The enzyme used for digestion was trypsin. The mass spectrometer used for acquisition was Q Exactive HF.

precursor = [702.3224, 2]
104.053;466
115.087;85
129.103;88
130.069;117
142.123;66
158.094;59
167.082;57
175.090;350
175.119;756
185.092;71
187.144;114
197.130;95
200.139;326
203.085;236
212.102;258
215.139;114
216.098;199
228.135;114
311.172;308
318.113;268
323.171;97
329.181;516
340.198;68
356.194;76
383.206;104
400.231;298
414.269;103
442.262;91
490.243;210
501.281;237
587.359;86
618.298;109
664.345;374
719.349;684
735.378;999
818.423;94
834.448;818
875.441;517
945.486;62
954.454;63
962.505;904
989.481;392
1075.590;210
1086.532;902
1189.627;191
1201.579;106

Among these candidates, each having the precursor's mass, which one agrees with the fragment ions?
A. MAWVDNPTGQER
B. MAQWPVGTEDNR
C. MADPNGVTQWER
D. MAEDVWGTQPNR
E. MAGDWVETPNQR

Choice C (MADPNGVTQWER). b and y ions with a match: 3 for A, 3 for B, 11 for C, 3 for D and 3 for E.

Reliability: 0.99
Marked peaks: imm(M) 104.05; y1-NH3 158.09; a2 175.09; y1 175.12; b2 203.09; internal-PN 212.10; b3 318.11; y3 490.24; y4 618.30; y5 719.35; y6 818.42; y7 875.44; y8 989.48; y9 1086.53; y10 1201.58
Looks chimeric with: ITNLQVAYTPQR/2 at m/z 702.38, with b2 215.14; b3 329.18; y3 400.23; y4 501.28; y5 664.35; y6 735.38; y7 834.45; y8 962.51; y9 1075.59; y10 1189.63